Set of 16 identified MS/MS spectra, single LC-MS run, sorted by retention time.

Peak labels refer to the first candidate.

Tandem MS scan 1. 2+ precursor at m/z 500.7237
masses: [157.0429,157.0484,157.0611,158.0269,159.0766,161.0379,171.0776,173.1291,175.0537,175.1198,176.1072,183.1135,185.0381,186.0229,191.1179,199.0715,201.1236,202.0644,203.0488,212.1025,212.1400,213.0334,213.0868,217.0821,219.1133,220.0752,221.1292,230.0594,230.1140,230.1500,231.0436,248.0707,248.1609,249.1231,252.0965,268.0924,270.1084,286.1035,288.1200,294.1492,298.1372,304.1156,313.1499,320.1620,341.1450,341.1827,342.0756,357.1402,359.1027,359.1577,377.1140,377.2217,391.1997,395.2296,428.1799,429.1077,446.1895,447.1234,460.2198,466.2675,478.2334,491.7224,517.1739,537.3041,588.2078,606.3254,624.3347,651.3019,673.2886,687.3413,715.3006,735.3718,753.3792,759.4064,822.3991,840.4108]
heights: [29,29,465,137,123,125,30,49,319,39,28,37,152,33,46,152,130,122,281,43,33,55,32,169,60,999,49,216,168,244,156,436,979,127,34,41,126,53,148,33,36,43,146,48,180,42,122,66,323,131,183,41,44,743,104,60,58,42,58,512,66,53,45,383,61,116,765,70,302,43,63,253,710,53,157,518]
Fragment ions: int SA (159.08), int AF-CO (191.12), int SE-H2O (199.07), int SAA-H2O (212.10), int SE (217.08), int AF (219.11), a(2) (220.08), int FT-CO (221.13), b(2)-H2O (230.06), int SAA (230.11), y(2)-H2O (230.15), b(2) (248.07), y(2) (248.16), int FT (249.12), int ESA-H2O (270.11), int SES-H2O (286.10), int ESA (288.12), int SES (304.12), int AFT (320.16), b(3)-H2O (359.10), int ESAA (359.16), b(3) (377.11), y(3)-H2O (377.22), int AAFT (391.20), y(3) (395.23), y(4) (466.27), precursor-H2O++ (491.72), b(5)-H2O (517.17), y(5) (537.30), b(6)-H2O (588.21), y(6)-H2O (606.33), y(6) (624.33), y(7)-H2O (735.37), y(7) (753.38), y(8)-H2O (822.40), y(8) (840.41)
Sequence: C[Carbamidomethyl]SESAAFTK (confidence 0.99)
PTMs: carbamidomethylation on C1
Precursor mass error: -0.3 ppm
Explained intensity: 70%
Cleavages seen: 7 of 8

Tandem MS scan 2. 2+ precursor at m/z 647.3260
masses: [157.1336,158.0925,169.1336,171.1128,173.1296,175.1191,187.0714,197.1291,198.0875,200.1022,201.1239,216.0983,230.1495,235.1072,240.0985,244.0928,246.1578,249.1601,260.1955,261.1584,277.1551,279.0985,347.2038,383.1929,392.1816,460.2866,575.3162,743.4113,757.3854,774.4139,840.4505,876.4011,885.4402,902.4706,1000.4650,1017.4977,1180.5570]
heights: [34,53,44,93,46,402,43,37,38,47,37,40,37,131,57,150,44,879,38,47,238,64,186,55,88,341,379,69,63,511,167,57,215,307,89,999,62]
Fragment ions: y(1)-NH3 (158.09), y(1) (175.12), int AD (187.07), int QA (200.10), int DQ-CO (216.10), int DQ (244.09), y(2) (246.16), a(2) (249.16), b(2) (277.16), int YD (279.10), y(3) (347.20), b(3) (392.18), y(4) (460.29), y(5) (575.32), y(7)-NH3 (757.39), y(7) (774.41), y(8)-NH3 (885.44), y(8) (902.47), y(9)-NH3 (1000.47), y(9) (1017.50), y(10) (1180.56)
Sequence: LYDQQADLTAR (confidence 0.99)
PTMs: none
Precursor mass error: +1.1 ppm
Explained intensity: 84%
Cleavages seen: 9 of 10

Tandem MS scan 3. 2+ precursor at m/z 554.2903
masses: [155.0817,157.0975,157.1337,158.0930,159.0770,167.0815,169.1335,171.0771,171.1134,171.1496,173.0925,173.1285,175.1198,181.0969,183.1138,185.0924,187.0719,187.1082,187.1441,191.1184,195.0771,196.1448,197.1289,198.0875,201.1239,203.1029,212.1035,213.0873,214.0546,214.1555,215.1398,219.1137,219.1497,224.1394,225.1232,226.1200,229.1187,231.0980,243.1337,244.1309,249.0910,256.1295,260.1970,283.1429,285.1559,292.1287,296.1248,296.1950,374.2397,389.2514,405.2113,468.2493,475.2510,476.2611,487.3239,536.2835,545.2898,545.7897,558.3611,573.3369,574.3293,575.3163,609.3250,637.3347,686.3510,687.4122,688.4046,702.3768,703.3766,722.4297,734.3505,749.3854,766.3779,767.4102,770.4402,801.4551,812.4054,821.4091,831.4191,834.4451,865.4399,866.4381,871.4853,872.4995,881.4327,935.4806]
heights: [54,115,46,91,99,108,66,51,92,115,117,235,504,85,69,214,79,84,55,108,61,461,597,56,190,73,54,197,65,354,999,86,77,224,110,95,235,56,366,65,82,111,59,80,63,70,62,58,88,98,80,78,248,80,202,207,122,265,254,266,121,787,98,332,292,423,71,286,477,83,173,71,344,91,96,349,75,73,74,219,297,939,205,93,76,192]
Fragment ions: y(1)-NH3 (158.09), y(1) (175.12), a(2) (215.14), b(2)-H2O (225.12), b(2) (243.13), y(4) (536.28), precursor-H2O++ (545.29), y(5)-CH4SO (573.34), y(5) (637.33), y(6)-CH4SO (702.38), y(6) (766.38), y(7) (865.44)
Sequence: EIVETTIM[Oxidation]R (confidence 0.98)
PTMs: oxidation on M8
Precursor mass error: +1.7 ppm
Explained intensity: 25%
Cleavages seen: 5 of 8

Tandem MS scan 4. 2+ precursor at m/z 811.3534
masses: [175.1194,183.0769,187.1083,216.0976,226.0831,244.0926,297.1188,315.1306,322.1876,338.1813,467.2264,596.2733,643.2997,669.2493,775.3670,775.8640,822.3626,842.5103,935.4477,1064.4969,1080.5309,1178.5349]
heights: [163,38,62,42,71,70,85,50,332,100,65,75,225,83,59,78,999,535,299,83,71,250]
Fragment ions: y(1) (175.12), b(2)-H2O (183.08), int NE-CO (216.10), int NE-H2O (226.08), int NE (244.09), b(3)-H2O (297.12), b(3) (315.13), y(2) (338.18), y(3) (467.23), y(4) (596.27), b(6)-H2O (669.25), y(6) (822.36), y(7) (935.45), y(8) (1064.50), y(9) (1178.53)
Sequence: EANENELPEEEYR (confidence 0.99)
PTMs: none
Precursor mass error: +1.2 ppm
Explained intensity: 64%
Cleavages seen: 9 of 12

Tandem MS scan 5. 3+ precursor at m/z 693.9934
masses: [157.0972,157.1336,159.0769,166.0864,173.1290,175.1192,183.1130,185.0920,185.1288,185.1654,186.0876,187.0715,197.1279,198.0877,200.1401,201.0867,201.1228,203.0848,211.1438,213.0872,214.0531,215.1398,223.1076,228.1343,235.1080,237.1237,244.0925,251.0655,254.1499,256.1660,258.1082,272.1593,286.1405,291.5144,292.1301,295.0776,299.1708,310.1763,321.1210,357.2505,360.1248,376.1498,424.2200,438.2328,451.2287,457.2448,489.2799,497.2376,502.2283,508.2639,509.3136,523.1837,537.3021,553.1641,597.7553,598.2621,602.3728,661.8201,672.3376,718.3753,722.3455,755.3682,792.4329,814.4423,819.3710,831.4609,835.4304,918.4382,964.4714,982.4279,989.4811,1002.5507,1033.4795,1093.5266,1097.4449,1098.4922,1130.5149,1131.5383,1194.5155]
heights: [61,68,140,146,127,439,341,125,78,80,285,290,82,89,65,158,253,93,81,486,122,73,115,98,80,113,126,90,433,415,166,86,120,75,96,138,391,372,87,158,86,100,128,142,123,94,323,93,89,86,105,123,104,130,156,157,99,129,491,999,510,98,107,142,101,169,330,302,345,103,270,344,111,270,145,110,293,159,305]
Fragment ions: a(2) (173.13), b(2)-H2O (183.11), b(2) (201.12), b(3)-H2O (254.15), b(3) (272.16), int AIN (299.17), y(2) (310.18), int PDY (376.15), y(3) (438.23), int PDYM[Oxidation] (523.18), y(9)++ (597.76), y(9)++ 13C (598.26), y(5) (672.34), y(6)-CH4SO (755.37), y(6) (819.37), y(7)-CH4SO (918.44), y(7) (982.43), y(8) (1097.44), y(9)-CH4SO (1130.51), y(9) (1194.52)
Sequence: LSAINAGSATPDYM[Oxidation]AYQYK (confidence 0.99)
PTMs: oxidation on M14
Precursor mass error: -1.7 ppm
Explained intensity: 31%
Cleavages seen: 9 of 18

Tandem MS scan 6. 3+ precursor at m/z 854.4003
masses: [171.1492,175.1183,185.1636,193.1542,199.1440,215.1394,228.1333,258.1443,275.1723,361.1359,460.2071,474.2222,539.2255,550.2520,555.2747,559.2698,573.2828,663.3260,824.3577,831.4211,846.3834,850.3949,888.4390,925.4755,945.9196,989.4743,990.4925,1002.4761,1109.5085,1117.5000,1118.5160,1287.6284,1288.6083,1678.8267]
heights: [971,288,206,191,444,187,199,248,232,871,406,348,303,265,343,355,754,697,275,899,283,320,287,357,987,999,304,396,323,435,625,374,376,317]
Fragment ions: a(2) (171.15), b(2) (199.14), y(2)-NH3 (258.14), y(2) (275.17), int SSDA (361.14), y(11)-H2O++ (550.25), b(6) (559.27), y(6) (663.33), y(8) (831.42), y(9) (888.44), y(10) (1002.48), b(11)-H2O (1109.51), y(11) (1117.50), y(13) (1287.63)
Sequence: VVSSDAIPDGWM[Oxidation]GLDNGPASTAEQK (confidence 0.90)
PTMs: oxidation on M12
Precursor mass error: +1.5 ppm
Explained intensity: 46%
Cleavages seen: 9 of 24

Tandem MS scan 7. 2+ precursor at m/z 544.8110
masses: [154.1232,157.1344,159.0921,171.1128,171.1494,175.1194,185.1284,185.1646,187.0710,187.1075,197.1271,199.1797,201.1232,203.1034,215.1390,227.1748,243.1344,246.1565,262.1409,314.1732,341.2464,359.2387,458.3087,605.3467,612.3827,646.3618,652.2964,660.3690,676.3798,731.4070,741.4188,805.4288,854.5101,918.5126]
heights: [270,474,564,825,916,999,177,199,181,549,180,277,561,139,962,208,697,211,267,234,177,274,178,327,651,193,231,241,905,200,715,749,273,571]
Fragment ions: b(2) (171.11), y(1) (175.12), y(2) (246.16), int ALE (314.17), y(3) (359.24), y(4) (458.31), y(5) (605.35), y(6)-CH4SO (612.38), y(6) (676.38), y(7) (805.43), y(8)-CH4SO (854.51), y(8) (918.51)
Sequence: VALEAM[Oxidation]VLAR (confidence 0.99)
PTMs: oxidation on M6
Precursor mass error: +1.4 ppm
Explained intensity: 43%
Cleavages seen: 8 of 9

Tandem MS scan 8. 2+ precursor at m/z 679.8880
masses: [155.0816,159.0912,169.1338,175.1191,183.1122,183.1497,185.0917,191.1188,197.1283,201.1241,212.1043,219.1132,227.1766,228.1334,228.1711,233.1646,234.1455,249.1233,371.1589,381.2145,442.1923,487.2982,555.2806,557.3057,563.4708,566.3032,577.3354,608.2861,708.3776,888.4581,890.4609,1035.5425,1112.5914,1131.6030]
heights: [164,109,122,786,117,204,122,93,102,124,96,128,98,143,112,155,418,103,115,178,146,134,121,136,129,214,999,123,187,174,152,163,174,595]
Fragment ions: b(2) (228.17), y(2) (234.15), int PGTD (371.16), y(3) (381.21), int PGTDA (442.19), int PGTDAI (555.28), y(11)-H2O++ (557.31), y(11)++ (566.30), y(5) (577.34), y(11) (1131.60)
Sequence: KVPGTDAIPVFSK (confidence 0.90)
PTMs: none
Precursor mass error: +0.7 ppm
Explained intensity: 44%
Cleavages seen: 4 of 12

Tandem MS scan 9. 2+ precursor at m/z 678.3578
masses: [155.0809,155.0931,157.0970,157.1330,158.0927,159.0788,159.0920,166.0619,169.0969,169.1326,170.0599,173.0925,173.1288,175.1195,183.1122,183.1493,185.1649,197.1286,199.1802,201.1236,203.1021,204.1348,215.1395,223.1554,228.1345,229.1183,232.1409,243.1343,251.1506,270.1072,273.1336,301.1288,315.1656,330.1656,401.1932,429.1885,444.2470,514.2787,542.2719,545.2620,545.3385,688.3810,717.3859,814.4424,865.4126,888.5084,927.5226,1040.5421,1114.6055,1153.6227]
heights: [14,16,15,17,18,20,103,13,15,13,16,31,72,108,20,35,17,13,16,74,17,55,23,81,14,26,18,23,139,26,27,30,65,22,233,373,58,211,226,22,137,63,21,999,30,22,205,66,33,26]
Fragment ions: int PG (155.08), y(1)-NH3 (158.09), int IS-CO (173.13), y(1) (175.12), int IS-H2O (183.11), int IS (201.12), int HL-CO (223.16), int DI (229.12), y(2) (232.14), int HL (251.15), int PGD (270.11), int YH-CO (273.13), int YH (301.13), a(4) (401.19), b(4) (429.19), a(5) (514.28), b(5) (542.27), y(5) (545.34), y(7) (717.39), y(8) (814.44), y(9) (927.52)
Sequence: AGYHLPGDISLGR (confidence 0.99)
PTMs: none
Precursor mass error: +1.3 ppm
Explained intensity: 78%
Cleavages seen: 6 of 12

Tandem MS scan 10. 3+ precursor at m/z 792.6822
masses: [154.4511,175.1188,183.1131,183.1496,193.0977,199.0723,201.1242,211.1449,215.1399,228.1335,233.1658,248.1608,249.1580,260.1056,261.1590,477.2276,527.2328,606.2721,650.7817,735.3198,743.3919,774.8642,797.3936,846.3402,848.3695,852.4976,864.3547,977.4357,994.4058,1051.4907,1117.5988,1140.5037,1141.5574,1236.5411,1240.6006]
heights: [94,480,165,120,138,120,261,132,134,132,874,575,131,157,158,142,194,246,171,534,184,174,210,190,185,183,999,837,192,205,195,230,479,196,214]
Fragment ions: a(2) (233.17), y(2) (248.16), b(2) (261.16), y(4) (477.23), y(5) (606.27), y(6) (735.32), b(8) (797.39), y(7)-H2O (846.34), y(7) (864.35), y(8) (977.44), y(9) (1140.50), b(11) (1236.54)
Sequence: IFGGHVGEYM[Oxidation]EYLEEEDNTK (confidence 0.90)
PTMs: oxidation on M10
Precursor mass error: -0.7 ppm
Explained intensity: 54%
Cleavages seen: 9 of 19

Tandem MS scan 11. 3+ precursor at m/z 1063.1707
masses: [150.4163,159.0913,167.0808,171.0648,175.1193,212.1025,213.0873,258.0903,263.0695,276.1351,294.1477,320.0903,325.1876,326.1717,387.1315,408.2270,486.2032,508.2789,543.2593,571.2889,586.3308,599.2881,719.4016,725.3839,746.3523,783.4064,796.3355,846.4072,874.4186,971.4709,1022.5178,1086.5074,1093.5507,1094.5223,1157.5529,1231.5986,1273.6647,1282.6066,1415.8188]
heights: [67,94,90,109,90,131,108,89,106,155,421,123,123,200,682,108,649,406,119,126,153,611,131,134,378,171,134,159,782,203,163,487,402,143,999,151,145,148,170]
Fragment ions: int PN (212.10), b(2) (258.09), int M[Oxidation]D (263.07), y(2)-H2O (276.14), y(2) (294.15), int M[Oxidation]DG (320.09), int PNL (325.19), int PEV (326.17), b(3) (387.13), b(4) (486.20), y(4) (508.28), a(5) (571.29), b(5) (599.29), b(6) (746.35), y(6) (783.41), b(7) (874.42), b(8) (971.47), y(9)-CH4SO (1022.52), y(9) (1086.51), y(10)-CH4SO (1093.55), y(10) (1157.55), b(11)-NH3 (1282.61)
Sequence: C[Carbamidomethyl]PEVLFQPNLTGLEM[Oxidation]DGIADSTFQTIM[Oxidation]K (confidence 0.90)
PTMs: carbamidomethylation on C1, oxidation on M15 and oxidation on M27
Precursor mass error: -0.6 ppm
Explained intensity: 78%
Cleavages seen: 12 of 27

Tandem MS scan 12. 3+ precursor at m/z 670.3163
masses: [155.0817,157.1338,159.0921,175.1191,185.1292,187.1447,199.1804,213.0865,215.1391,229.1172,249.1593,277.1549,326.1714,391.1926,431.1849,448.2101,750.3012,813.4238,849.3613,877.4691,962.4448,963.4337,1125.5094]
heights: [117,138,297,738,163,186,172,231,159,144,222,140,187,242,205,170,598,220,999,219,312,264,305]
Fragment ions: y(1) (175.12), int PD (213.09), int DL (229.12), int LY-CO (249.16), int LY (277.15), int PDL (326.17), y(3) (391.19), b(4) (431.18), y(6) (750.30), y(7) (849.36), y(8) (962.44), y(9) (1125.51)
Sequence: RGGC[Carbamidomethyl]KPDLYLVEDDSER (confidence 0.90)
PTMs: carbamidomethylation on C4
Precursor mass error: -2.5 ppm
Explained intensity: 67%
Cleavages seen: 7 of 16

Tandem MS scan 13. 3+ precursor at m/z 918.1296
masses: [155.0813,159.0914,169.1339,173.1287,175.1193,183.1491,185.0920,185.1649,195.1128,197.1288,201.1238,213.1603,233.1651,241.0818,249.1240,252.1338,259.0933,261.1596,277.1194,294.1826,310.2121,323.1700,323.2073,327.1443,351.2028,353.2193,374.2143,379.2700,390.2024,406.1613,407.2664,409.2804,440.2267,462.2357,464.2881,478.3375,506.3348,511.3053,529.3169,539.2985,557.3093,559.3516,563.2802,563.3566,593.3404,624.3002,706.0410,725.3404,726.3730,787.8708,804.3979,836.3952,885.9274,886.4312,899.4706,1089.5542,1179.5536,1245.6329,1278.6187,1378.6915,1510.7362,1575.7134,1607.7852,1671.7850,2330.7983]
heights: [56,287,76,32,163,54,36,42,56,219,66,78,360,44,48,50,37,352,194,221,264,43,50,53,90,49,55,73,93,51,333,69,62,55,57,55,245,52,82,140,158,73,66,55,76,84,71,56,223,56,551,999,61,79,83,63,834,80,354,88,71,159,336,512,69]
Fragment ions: y(1) (175.12), a(2) (233.17), int GPP (252.13), b(2) (261.16), int PPV (294.18), int PVI (310.21), int GPPV (351.20), y(3) (374.21), b(3) (390.20), int FEE (406.16), int PPVI (407.27), int PVIV (409.28), int PPVIV (506.33), y(10)++ (624.30), y(13)++ (787.87), y(14)-CH4SO++ (804.40), y(14)++ (836.40), y(15)++ (885.93), y(15)++ 13C (886.43), y(13)-CH4SO (1510.74), y(14)-CH4SO (1607.79), y(14) (1671.79)
Sequence: IFEEGPPVIVPPETFHEM[Oxidation]ELAAQR (confidence 0.90)
PTMs: oxidation on M18
Precursor mass error: +3.3 ppm
Explained intensity: 53%
Cleavages seen: 8 of 23

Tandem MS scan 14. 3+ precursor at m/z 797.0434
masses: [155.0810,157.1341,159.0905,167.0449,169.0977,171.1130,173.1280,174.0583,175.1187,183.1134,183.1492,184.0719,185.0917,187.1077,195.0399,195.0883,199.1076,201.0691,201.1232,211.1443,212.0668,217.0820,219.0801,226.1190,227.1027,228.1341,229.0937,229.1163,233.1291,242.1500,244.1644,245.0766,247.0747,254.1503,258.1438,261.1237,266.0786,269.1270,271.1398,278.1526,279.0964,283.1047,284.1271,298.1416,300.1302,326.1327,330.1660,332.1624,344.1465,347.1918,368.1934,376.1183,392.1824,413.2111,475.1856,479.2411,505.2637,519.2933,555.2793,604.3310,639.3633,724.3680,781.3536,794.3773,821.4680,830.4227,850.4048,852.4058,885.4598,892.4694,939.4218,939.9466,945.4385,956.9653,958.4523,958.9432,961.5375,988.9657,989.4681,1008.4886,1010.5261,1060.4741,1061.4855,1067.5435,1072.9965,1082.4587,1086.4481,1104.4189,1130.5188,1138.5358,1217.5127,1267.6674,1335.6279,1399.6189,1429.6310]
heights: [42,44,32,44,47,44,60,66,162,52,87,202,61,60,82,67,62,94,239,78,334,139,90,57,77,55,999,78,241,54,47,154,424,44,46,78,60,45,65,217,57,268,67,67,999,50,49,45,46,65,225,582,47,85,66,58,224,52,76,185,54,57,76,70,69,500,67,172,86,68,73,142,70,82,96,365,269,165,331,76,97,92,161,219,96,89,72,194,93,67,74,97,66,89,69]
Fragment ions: b(2)-NH3 (212.07), b(2) (229.09), int AGL (242.15), y(2)-NH3 (261.12), int VGN (271.14), y(2) (278.15), b(3)-NH3 (283.10), b(3) (300.13), b(4) (413.21), y(5) (519.29), y(7) (781.35), y(17)++ (939.42), y(18)-CH4SO++ (956.97), y(18)++ (988.97), y(18)++ 13C (989.47), y(12)-CH4SO (1335.63), y(12) (1399.62)
Sequence: NNAIVGNIGHFDNEIDM[Oxidation]AGLMK (confidence 0.90)
PTMs: oxidation on M17
Precursor mass error: -5.0 ppm
Explained intensity: 32%
Cleavages seen: 8 of 21

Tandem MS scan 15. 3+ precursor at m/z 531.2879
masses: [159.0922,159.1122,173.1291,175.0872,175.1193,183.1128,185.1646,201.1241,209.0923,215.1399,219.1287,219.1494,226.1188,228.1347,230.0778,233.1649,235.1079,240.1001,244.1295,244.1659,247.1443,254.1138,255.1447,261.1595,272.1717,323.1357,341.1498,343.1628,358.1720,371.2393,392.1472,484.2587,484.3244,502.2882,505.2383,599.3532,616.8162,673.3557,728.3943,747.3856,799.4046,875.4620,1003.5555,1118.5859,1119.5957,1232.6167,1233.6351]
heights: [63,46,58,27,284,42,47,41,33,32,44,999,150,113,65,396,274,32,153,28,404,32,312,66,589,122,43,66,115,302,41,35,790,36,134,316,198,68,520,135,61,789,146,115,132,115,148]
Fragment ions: y(1) (175.12), a(2) (219.15), int IN (228.13), int ND (230.08), int FI-CO (233.16), int DK (244.13), b(2) (247.14), y(2)-NH3 (255.14), int FI (261.16), y(2) (272.17), int IND (343.16), int NDK (358.17), y(3) (371.24), int FED (392.15), y(4) (484.32), y(8)++ (502.29), int NDKF (505.24), y(5) (599.35), y(10)++ (616.82), y(11)++ (673.36), y(6) (728.39), y(7) (875.46), y(8) (1003.56), y(9) (1118.59), y(9) 13C (1119.60), y(10) (1232.62)
Sequence: VFINDKFEDIVPR (confidence 0.99)
PTMs: none
Precursor mass error: +0.8 ppm
Explained intensity: 83%
Cleavages seen: 11 of 12

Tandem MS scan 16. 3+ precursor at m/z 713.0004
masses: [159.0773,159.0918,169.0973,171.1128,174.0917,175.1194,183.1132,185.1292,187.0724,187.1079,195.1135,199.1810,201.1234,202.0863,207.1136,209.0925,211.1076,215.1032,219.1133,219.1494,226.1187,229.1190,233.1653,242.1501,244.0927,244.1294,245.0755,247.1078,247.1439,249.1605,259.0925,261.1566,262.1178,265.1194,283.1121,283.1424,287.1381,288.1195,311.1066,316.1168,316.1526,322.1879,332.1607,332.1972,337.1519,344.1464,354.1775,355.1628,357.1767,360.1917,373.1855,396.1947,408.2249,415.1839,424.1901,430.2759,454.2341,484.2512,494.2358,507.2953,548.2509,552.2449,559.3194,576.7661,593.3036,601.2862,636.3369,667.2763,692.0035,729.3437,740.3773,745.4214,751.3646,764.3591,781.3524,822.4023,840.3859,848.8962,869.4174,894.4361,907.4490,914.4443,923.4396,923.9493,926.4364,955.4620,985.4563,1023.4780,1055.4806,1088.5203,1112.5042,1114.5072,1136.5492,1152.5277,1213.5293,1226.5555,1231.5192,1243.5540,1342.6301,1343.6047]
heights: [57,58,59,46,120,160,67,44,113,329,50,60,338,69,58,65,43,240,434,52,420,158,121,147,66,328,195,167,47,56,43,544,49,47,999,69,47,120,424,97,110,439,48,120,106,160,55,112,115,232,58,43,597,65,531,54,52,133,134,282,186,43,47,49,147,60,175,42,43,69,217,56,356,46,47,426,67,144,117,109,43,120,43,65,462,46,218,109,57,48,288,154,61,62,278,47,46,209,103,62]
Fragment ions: y(2)-NH3 (244.13), b(2)-CH4SO (247.11), y(2) (261.16), a(2) (283.11), b(2) (311.11), int ADE (316.12), int DEV (344.15), int IQD (357.18), b(3)-CH4SO (360.19), a(3) (396.19), y(3) (408.22), int ADEV (415.18), b(3) (424.19), y(4) (507.30), b(4) (552.24), b(9)++ (576.77), y(5) (636.34), b(5) (667.28), y(6) (751.36), y(7) (822.40), y(14)-NH3++ (848.90), b(7) (894.44), y(8) (985.46), b(8) (1023.48), y(9) (1114.51), b(9) (1152.53), y(10) (1243.55), y(11) (1342.63)
Sequence: M[Oxidation]YIQDKVEEYADEVFNK (confidence 0.99)
PTMs: oxidation on M1
Precursor mass error: +3.4 ppm
Explained intensity: 45%
Cleavages seen: 14 of 16

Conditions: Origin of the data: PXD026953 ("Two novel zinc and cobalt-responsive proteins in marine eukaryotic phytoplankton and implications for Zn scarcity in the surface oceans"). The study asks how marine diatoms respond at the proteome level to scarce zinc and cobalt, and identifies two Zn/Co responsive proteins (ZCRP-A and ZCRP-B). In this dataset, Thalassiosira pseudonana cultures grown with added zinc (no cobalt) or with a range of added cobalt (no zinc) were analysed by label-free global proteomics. Experimental condition: organism: Thalassiosira pseudonana; strain: CCMP1335; material: whole cells; treatment: cobalt added (no zinc); time: log phase; medium: EDTA-buffered trace metal seawater medium. Digestion protease: trypsin. Spectra from Q Exactive.